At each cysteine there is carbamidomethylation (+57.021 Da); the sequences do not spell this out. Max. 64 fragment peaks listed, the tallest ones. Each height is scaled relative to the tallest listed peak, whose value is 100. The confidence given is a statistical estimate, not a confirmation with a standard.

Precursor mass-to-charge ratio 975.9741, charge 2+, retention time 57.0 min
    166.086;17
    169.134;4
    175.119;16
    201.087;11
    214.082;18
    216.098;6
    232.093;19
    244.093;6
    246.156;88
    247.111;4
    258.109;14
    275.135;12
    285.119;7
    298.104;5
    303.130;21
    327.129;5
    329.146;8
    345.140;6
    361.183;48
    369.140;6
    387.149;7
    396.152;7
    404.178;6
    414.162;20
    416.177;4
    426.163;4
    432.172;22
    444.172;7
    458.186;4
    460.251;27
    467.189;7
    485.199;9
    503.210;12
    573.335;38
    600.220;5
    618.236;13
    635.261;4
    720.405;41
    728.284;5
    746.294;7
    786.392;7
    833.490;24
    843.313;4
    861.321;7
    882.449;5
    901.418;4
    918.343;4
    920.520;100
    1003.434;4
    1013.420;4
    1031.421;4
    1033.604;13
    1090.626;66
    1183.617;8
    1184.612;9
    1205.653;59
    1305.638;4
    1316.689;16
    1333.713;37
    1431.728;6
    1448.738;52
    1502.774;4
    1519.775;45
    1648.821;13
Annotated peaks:
- y1, 175.119
- int. AE, 201.087
- b3-18, 214.082
- int. SGA, 216.098
- b3, 232.093
- int. DQ, 244.093
- y2, 246.156
- int. GAE, 258.109
- a4, 275.135
- b4-18, 285.119
- b4, 303.130
- int. GAEA, 329.146
- int. SGAE, 345.140
- y3, 361.183
- int. AEAD, 387.149
- a5, 404.178
- b5-18, 414.162
- b5, 432.172
- int. EADQ, 444.172
- y4, 460.251
- b6-18, 485.199
- b6, 503.210
- y5, 573.335
- b7-18, 600.220
- b7, 618.236
- y6, 720.405
- b8-18, 728.284
- b8, 746.294
- y7, 833.490
- b9-18, 843.313
- b9, 861.321
- b10, 918.343
- y8, 920.520
- a11, 1003.434
- b11-18, 1013.420
- b11, 1031.421
- y9, 1033.604
- y10, 1090.626
- y11, 1205.653
- y12-17, 1316.689
- y12, 1333.713
- y13, 1448.738
- y14, 1519.775
- y15, 1648.821
Putative IDs:
1. SSGAEADQDGISLFLVDAR [very strong, 99%]
Formula: C82H131N23O32; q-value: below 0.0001; Taxon: Cupriavidus necator; Residues whose order the peaks leave open: S1-G3

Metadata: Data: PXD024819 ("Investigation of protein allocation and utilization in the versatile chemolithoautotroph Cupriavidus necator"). Sample origin: Cupriavidus necator H16. Sample conditions: strain: H16 (DSM 428); genome: GCA_000009285.2; material: whole cells; setting: chemostat steady state; medium: minimal medium, ammonium limitation (fructose carbon source); dilution rate: 0.20 per hour. Proteins were subjected to digestion with trypsin. The measurements used Q Exactive HF as the mass spectrometer and HCD for fragmentation.